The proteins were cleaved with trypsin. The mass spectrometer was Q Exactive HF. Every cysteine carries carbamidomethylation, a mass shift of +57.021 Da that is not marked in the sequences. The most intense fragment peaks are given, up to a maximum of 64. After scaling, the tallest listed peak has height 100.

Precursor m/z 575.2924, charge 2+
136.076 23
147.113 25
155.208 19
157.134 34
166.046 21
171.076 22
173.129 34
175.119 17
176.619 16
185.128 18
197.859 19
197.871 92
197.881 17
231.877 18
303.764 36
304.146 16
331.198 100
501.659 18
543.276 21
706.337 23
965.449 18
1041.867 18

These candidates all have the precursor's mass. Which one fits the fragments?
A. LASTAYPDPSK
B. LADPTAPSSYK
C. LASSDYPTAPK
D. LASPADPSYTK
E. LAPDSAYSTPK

A, that is, LASTAYPDPSK. Matches (b and y ions) = 6 for A, 3 for B, 3 for C, 3 for D and 3 for E.

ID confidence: very strong
Fragment matches:
ion	m/z
imm Y	136.076
y1+	147.113
a2+	157.134
b2+	185.128
y3+	331.198
y5+	543.276
y6+	706.337
y9+	965.449